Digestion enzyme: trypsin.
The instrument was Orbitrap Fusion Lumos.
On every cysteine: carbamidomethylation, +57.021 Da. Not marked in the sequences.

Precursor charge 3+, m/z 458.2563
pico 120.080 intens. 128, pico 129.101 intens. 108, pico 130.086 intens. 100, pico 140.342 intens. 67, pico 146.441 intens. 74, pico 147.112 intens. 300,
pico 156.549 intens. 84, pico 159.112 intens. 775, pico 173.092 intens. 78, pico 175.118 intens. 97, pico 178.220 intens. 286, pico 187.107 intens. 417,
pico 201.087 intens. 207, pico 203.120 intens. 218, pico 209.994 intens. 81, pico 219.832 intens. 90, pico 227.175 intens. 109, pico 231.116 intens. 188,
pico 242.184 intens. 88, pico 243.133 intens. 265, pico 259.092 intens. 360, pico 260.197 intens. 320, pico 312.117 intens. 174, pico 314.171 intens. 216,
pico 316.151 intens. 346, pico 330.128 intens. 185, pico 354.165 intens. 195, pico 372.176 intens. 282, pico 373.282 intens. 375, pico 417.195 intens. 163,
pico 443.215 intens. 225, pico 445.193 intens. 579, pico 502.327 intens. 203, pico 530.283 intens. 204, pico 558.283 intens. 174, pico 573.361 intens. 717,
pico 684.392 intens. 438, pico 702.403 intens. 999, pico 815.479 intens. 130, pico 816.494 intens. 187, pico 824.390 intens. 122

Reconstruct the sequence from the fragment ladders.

Precursor (3+) at m/z 458.2563: neutral mass 1371.747 Da.

y ladder, read from the C-terminal end, beginning with water plus a proton (19.018):
y1 147.112: +128.094 = K
y2 260.197: +113.085 = L/I
y3 373.282: +113.085 = L/I
y4 502.327: +129.045 = E
y5 573.361: +71.034 = A
y6 702.403: +129.042 = E
y7 815.479: +113.076 = L/I
From the end of the y ladder to the whole peptide (MH+): 557.28 = a gap (residues unknown)

Here is the b series, read from the N-terminus and starting from a proton (1.007):
b2 187.107: +186.100 = possibly S + V
b3 316.151: +129.044 = E
b4 445.193: +129.042 = E
b5 558.283: +113.090 = L/I

Putting the steps together: <186.100>EELLEAELLK. This is not a full sequence. Leu and Ile weigh the same, so both are written L.

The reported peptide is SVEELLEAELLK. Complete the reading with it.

186.100: SV, 186.100 by calculation
The peptide's calculated mass is 1371.750 Da.

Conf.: 0.99
Peak annotations: 129.101 y1-H2O+, 130.086 y1-NH3+, 147.112 y1+, 159.112 a2+, 173.092 int(EA-CO), 187.107 b2+, 201.087 int(EA), 227.175 int(LL), 242.184 y2-H2O+, 243.133 int(EL), 259.092 int(EE), 260.197 y2+, 312.117 int(EAE-H2O), 314.171 int(LEA), 316.151 b3+, 330.128 int(EAE), 354.165 int(EEL-H2O), 372.176 int(EEL), 373.282 y3+, 417.195 a4+, 443.215 int(LEAE), 445.193 b4+, 502.327 y4+, 530.283 a5+, 558.283 b5+, 573.361 y5+, 684.392 y6-H2O+, 702.403 y6+, 815.479 y7+